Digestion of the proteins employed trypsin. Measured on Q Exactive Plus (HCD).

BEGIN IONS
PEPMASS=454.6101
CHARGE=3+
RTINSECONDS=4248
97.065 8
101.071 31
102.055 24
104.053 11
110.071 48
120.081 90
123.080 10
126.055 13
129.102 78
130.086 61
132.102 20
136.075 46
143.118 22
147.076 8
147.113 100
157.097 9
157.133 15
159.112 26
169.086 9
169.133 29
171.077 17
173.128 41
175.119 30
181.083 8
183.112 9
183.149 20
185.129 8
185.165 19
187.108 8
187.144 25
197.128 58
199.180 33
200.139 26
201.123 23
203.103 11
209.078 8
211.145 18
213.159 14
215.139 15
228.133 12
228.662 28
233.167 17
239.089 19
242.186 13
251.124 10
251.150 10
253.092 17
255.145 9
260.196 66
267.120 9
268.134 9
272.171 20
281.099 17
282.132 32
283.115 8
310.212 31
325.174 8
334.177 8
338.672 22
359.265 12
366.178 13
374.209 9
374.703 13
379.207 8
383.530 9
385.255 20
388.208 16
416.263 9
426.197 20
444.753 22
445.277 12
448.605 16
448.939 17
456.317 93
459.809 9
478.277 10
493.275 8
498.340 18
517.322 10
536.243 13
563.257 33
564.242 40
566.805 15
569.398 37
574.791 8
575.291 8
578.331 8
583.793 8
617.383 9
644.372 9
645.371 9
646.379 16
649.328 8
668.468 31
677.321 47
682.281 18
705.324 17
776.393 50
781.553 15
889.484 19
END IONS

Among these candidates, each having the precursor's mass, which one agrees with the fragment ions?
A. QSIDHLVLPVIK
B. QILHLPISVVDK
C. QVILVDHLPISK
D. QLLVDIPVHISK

Answer: A
The counts of b and y ions that match are 11 for A, 2 for B, 3 for C and 2 for D.

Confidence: 99%
Peak labels:
101.071: a1
110.071: Imm-H
129.102: y1-H2O
130.086: y1-NH3
147.113: y1
169.133: int PV-CO
173.128: int SI-CO
183.112: int SI-H2O
183.149: int LP-CO
185.165: int LV-CO
197.128: int PV
201.123: int SI
211.145: int LP
213.159: int LV
228.662: y4^2+
242.186: y2-H2O
251.150: int HL
253.092: int DH
260.196: y2
282.132: b5-H2O^2+
310.212: int VLP
338.672: b6-H2O^2+
359.265: y3
366.178: int IDH
388.208: b7-H2O^2+
426.197: b4-H2O
444.753: b8-H2O^2+
448.605: parent-H2O^3+
448.939: parent-H2O^3+ isotope
456.317: y4
459.809: y8^2+
493.275: b9-H2O^2+
517.322: y9^2+
563.257: b5-H2O
564.242: b5-NH3
569.398: y5
617.383: y11^2+
668.468: y6
677.321: b6-NH3
776.393: b7-NH3
781.553: y7
889.484: b8-NH3